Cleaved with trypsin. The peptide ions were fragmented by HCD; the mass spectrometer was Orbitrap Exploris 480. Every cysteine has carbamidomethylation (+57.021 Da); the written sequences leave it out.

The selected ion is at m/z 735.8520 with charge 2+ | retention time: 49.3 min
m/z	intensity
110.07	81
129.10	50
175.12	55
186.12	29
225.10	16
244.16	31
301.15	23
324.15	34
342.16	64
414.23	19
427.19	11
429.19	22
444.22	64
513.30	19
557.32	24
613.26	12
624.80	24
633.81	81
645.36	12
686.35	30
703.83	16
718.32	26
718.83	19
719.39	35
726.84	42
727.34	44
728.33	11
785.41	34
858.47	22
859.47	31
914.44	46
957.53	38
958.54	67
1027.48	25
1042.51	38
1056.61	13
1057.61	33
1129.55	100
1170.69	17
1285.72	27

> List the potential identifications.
{"GFHSQEVELPGDR": 0.99}

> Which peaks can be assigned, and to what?
y10	1129.55
imm H	110.07
y11(2+)	633.81
b3	342.16
y4	444.22
y1	175.12
p-17(2+)	727.34
p-18(2+)	726.84
y9	1042.51
b3-18	324.15
y7	785.41
y6	686.35
b9	1027.48
y11-18(2+)	624.80
b4	429.19
HS internal	225.10
y4-17	427.19
Probably mixed in: GKDLVVNVAQTTPK (2+), giving b2 186.12, y2 244.16, b3 301.15, b4 414.23, b5 513.30, y8 858.47, y9 957.53, y10 1056.61